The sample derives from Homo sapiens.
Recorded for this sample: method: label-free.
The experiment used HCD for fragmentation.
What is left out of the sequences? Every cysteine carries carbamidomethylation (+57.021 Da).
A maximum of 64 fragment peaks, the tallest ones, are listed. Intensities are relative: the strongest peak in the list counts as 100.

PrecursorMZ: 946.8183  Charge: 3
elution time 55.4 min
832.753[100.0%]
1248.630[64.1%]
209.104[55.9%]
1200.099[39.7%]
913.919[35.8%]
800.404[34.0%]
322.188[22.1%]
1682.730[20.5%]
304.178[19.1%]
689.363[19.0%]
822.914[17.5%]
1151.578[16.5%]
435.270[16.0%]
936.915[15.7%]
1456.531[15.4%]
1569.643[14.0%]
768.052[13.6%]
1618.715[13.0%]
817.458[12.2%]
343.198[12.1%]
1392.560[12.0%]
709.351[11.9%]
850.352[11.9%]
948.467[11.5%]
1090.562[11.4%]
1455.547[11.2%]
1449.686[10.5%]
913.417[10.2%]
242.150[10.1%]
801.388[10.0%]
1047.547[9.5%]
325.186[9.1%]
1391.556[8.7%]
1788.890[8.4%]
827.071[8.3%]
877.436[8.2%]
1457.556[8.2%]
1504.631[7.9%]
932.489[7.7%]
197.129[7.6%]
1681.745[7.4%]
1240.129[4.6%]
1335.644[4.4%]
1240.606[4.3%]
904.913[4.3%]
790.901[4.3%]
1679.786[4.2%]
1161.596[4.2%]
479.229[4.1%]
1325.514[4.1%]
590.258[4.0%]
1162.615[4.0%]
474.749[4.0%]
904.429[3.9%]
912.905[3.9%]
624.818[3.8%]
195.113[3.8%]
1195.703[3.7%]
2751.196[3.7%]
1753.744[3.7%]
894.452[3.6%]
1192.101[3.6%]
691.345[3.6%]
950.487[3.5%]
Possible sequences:
- VAATPPPSTASAPAAVNSSASADKPLSNMK (prob. 0.90)
PTMs: none
Formula: C120H200N34O43S
Calculated mass: 2837.4229 Da
Bond coverage: 12 of 29
Protein: Poly [ADP-ribose] polymerase 1 (PARP1, P09874)
Location: 365-394
Species: Homo sapiens
Neutral mass: 2837.433 Da
Residues the ladder does not order: V1-A3, P7-A12, P13-S18, S21-A22, P25-L26, S27-K30
Annotation: 242.150 = b3, 325.186 = b4-18, 343.198 = b4, 479.229 = y4, 624.818 = y12^2, 689.363 = y6, 817.458 = y7, 894.452 = y18^2, 932.489 = y8, 1090.562 = y10, 1151.578 = y24^2, 1161.596 = y11, 1200.099 = y25^2, 1248.630 = y12